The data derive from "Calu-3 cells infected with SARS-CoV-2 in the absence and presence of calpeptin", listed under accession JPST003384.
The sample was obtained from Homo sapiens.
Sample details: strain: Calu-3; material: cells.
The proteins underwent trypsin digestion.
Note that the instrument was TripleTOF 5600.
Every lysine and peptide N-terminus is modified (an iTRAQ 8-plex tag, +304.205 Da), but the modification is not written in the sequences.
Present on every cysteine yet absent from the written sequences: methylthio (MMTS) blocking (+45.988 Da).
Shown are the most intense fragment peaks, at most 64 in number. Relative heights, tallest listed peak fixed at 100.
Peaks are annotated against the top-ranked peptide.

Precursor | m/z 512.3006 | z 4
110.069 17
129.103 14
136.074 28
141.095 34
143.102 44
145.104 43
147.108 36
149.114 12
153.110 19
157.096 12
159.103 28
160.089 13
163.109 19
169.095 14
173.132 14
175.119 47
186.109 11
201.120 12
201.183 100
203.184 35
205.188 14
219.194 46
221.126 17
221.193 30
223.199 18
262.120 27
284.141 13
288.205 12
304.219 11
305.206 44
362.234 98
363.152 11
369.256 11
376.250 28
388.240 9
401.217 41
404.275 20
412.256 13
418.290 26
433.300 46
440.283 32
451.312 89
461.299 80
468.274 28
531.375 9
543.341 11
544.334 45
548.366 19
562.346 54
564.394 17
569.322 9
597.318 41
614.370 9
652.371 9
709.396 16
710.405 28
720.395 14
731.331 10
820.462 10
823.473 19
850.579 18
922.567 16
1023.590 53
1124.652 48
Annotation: 175.119 -> y1+, 304.219 -> y2++, 412.256 -> y4++, 922.567 -> y5+, 1124.652 -> y7+, 362.234 -> b1+, 461.299 -> b2+, 562.346 -> b3+, 823.473 -> b5+, 1023.590 -> b7+, 544.334 -> b3-H2O+, 433.300 -> a2+
Peptide: GVTFNVTTVDTKR, confident
Modified residues: only the fixed ones | Molecular formula: C76[13C]14H152N24[15N]2O27 | Calculated mass: 2045.1731 Da | Mass error: +0.1 ppm | Intensity explained: 30% | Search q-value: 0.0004 | Protein: Chloride intracellular channel protein 1 (CLIC1, O00299) | Protein's organism: Homo sapiens | Order not shown by the fragments: F4-N5, D10-T11